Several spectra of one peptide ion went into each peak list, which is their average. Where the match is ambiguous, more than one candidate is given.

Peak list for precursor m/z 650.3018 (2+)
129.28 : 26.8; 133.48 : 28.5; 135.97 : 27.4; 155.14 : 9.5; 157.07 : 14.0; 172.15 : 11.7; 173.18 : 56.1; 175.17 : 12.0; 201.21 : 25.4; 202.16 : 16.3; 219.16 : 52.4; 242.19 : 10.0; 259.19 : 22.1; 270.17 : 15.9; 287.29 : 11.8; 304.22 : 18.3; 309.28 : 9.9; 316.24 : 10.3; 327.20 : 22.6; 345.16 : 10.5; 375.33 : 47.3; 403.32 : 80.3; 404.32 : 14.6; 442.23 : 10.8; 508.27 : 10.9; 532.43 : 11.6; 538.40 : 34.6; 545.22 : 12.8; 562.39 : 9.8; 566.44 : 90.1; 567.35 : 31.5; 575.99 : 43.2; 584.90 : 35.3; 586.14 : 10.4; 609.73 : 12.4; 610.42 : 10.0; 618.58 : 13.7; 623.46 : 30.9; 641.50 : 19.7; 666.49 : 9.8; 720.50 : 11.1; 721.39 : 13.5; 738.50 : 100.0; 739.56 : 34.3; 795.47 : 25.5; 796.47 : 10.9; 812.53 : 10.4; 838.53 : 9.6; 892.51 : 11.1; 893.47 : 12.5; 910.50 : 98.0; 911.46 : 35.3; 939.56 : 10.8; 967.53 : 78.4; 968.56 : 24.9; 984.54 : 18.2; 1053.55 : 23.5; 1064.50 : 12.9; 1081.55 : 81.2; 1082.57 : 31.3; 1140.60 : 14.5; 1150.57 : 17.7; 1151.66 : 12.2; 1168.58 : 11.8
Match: RFVYGDGDGNSI
Confidence: 0.99
Could also be: none
Monoisotopic mass: 1298.5891 Da
Intensity explained: 73%
Bonds covered: 10 of 11
Matched peaks:
129.28 : 26.8 (a1); 133.48 : 28.5 (unknown); 135.97 : 27.4 (unknown); 155.14 : 9.5 (unknown); 157.07 : 14.0 (unknown); 172.15 : 11.7 (unknown); 173.18 : 56.1 (unknown); 175.17 : 12.0 (unknown); 201.21 : 25.4 (y2-H2O); 202.16 : 16.3 (unknown); 219.16 : 52.4 (y2); 242.19 : 10.0 (unknown); 259.19 : 22.1 (unknown); 270.17 : 15.9 (unknown); 287.29 : 11.8 (b2-NH3); 304.22 : 18.3 (b2); 309.28 : 9.9 (unknown); 316.24 : 10.3 (y3-NH3); 327.20 : 22.6 (unknown); 345.16 : 10.5 (unknown); 375.33 : 47.3 (a3); 403.32 : 80.3 (b3); 404.32 : 14.6 (b3 M+1); 442.23 : 10.8 (unknown); 508.27 : 10.9 (unknown); 532.43 : 11.6 (unknown); 538.40 : 34.6 (a4); 545.22 : 12.8 (unknown); 562.39 : 9.8 (y6); 566.44 : 90.1 (b4); 567.35 : 31.5 (b4 M+1); 575.99 : 43.2 (unknown); 584.90 : 35.3 (b11++); 586.14 : 10.4 (unknown); 609.73 : 12.4 (unknown); 610.42 : 10.0 (unknown); 618.58 : 13.7 (unknown); 623.46 : 30.9 (b5); 641.50 : 19.7 (p-H2O++); 666.49 : 9.8 (unknown); 720.50 : 11.1 (b6-H2O); 721.39 : 13.5 (b6-NH3); 738.50 : 100.0 (b6); 739.56 : 34.3 (b6 M+1); 795.47 : 25.5 (b7); 796.47 : 10.9 (b7 M+1); 812.53 : 10.4 (unknown); 838.53 : 9.6 (unknown); 892.51 : 11.1 (b8-H2O); 893.47 : 12.5 (b8-NH3); 910.50 : 98.0 (b8); 911.46 : 35.3 (b8 M+1); 939.56 : 10.8 (a9); 967.53 : 78.4 (b9); 968.56 : 24.9 (b9 M+1); 984.54 : 18.2 (unknown); 1053.55 : 23.5 (a10); 1064.50 : 12.9 (b10-NH3); 1081.55 : 81.2 (b10); 1082.57 : 31.3 (b10 M+1); 1140.60 : 14.5 (a11); 1150.57 : 17.7 (b11-H2O); 1151.66 : 12.2 (b11-H2O M+1); 1168.58 : 11.8 (b11)

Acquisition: The sample comes from Zea mays. Fragmentation = HCD. Fragment m/z values are accurate only to about 0.5.